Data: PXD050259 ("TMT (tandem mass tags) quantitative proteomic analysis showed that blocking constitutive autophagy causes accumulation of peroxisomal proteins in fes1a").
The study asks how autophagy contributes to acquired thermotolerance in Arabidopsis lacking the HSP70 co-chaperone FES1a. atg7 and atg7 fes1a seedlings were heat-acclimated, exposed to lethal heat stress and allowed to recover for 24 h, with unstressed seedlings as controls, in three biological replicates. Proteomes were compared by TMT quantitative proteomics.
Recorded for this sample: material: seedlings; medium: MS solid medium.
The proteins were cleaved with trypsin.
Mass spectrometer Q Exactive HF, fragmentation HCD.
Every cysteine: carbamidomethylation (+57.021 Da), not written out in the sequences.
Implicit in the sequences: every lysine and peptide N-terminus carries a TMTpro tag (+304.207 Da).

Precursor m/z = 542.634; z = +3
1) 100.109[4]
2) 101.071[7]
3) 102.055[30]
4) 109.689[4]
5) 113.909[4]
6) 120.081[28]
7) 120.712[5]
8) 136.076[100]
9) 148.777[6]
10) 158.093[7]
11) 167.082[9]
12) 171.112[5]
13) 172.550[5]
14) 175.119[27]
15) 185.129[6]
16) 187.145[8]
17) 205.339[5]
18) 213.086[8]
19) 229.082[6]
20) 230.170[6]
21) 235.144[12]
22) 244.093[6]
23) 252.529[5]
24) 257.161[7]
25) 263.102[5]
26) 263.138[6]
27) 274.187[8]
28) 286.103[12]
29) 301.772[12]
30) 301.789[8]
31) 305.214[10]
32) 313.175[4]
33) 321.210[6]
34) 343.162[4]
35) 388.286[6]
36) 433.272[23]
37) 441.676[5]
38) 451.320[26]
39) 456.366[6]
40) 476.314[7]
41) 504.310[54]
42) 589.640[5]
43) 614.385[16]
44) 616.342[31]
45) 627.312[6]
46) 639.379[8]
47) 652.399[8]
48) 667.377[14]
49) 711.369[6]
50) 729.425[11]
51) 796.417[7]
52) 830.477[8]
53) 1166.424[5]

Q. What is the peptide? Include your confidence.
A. GAAYETLNEVVR (prob. 99%)

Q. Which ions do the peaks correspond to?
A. y1+ at 175.119 | y2+ at 274.187 | y5+ at 616.342 | y6+ at 729.425 | y7+ at 830.477 | b2+ at 433.272 | b3+ at 504.310 | b4+ at 667.377 | b5+ at 796.417 | y1-NH3+ at 158.093 | y2-NH3+ at 257.161 | a3+ at 476.314 | a4+ at 639.379 | int(NE) at 244.093 | int(NEV) at 343.162 | E immonium at 102.055 | Y immonium at 136.076 | tag ion at 305.214

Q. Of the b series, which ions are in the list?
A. b2, b3, b4 and b5.

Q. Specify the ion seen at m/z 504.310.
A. The peak at m/z 504.310 belongs to b3+, i.e. the first 3 residues (GAA), charge 1+.

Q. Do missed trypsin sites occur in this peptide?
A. No, none.